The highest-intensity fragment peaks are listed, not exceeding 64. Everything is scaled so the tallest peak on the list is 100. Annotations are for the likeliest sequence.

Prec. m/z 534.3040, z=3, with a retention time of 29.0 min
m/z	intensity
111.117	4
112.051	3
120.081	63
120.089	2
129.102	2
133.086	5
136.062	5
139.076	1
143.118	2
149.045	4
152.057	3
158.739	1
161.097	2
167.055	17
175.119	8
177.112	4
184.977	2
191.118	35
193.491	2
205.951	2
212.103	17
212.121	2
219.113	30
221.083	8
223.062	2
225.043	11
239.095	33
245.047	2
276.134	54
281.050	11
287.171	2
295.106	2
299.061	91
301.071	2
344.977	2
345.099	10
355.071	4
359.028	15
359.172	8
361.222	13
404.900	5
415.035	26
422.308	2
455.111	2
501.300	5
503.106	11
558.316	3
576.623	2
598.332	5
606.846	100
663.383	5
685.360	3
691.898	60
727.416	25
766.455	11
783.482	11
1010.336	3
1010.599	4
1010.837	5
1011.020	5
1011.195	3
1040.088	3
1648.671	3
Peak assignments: 120.08 imm F | 175.12 y1 | 191.12 a2 | 212.10 int(PN) | 219.11 b2 | 276.13 b3 | 359.17 int(PNF) | 501.30 y8 2+ | 558.32 y9 2+ | 598.33 y10-NH3 2+ | 606.85 y10 2+ | 663.38 y11 2+ | 691.90 y12 2+ | 727.42 y13 2+ | 766.46 y6-NH3 | 783.48 y6
First choice: FAGLPNFAPEILRR 99%
Mass error: +1.0 ppm
Explained intensity: 56%
From protein: Peptide chain release factor 3 (prfC, A0A0H3C769)
Location: 392-405
Taxon: Caulobacter vibrioides
Order not shown by the fragments: F7-A8, P9-R13

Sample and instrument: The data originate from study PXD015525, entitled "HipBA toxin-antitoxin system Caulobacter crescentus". The sample material stems from Caulobacter vibrioides NA1000. Protease used: trypsin. Tandem mass spectra were obtained on Q Exactive by means of HCD fragmentation.